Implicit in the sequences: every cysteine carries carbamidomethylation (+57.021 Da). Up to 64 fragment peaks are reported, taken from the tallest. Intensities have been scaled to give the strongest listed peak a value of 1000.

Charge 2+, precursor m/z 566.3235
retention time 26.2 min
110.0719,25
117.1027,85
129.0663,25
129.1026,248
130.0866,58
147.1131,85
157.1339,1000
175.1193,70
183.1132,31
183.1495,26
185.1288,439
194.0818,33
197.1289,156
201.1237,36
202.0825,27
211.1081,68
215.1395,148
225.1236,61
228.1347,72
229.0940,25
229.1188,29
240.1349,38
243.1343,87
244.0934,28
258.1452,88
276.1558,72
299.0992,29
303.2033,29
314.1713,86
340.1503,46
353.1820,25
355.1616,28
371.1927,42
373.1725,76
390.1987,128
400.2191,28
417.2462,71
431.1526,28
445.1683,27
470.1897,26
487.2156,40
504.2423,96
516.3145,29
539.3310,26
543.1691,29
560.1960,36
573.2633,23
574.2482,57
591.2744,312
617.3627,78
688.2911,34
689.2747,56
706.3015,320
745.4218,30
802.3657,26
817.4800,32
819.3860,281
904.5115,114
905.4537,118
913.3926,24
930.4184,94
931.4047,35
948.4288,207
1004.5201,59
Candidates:
- VQSTVTVNGVK	highly likely
Mods: none
Precursor mass error: +2.6 ppm
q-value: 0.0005
Protein: Transmembrane protein 176B (Tmem176b, Q9R1Q6)
Location: 2-12
Matched peaks: {"129.1026": "y1-H2O", "130.0866": "y1-NH3", "147.1131": "y1", "211.1081": "b2-NH3", "228.1347": "b2", "303.2033": "y3", "400.2191": "y4-NH3", "417.2462": "y4", "516.3145": "y5", "617.3627": "y6", "817.4800": "y8", "904.5115": "y9"}
Further peaks fit a co-eluting peptide: ALELDSNNEK, charge 2, m/z 566.78; its peaks: b2 185.1288, y2 276.1558, b3 314.1713, y3 390.1987, y4 504.2423, y5 591.2744, y6 706.3015, y7 819.3860, y8 948.4288

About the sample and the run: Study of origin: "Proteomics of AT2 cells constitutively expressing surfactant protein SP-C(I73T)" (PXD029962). The analysed material came from Mus musculus. Experimental condition: strain: C57BL/6J; material: isolated lung alveolar type 2 cells; genotype: Sftpc I73T knock-in (I73T/CreERT). Cleaved with trypsin. Spectra were acquired by HCD fragmentation; the instrument was Q Exactive HF.